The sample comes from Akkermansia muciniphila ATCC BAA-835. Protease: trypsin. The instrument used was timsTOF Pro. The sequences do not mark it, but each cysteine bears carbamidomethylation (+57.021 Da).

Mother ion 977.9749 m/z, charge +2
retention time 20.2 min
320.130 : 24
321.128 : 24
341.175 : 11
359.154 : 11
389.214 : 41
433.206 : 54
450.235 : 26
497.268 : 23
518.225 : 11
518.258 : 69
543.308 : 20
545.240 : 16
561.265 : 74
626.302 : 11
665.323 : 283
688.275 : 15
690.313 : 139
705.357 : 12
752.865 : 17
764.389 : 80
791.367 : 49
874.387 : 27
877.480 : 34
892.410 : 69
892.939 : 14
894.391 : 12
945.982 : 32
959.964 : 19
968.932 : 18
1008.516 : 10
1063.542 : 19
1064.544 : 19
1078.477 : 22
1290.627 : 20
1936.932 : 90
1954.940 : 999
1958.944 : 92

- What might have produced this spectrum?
  - ATM(ox)LQETTGELVFEVDR [confident]

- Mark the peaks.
  y3+ +VDR at 389.214, y4+ +E at 518.258, y5+ +F at 665.323, y6+ +V at 764.389, y7+ +L at 877.480, y9+ +GE at 1063.542, b3+ +ATM(ox) at 320.130, b4+ +L at 433.206, b5+ +Q at 561.265, b6+ +E at 690.313, b7+ +T at 791.367, b8+ +T at 892.410, b10+ +GE at 1078.477, b12+ +LV at 1290.627, y13-H2O++ at 752.865, b8-H2O+ at 874.387, precursor-CH4SO++ at 945.982, precursor+ at 1954.940, int(QET) at 359.154, int(M(ox)LQE) at 518.225, y9+ isotope at 1064.544

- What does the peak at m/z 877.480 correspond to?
  Assignment for m/z 877.480: y7+, i.e. the last 7 residues (LVFEVDR), charge 1+.

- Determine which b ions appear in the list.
  b3, b4, b5, b6, b7, b8, b10 and b12.

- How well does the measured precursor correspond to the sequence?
  Theoretical m/z = 977.9750, thus error = -0.1 ppm.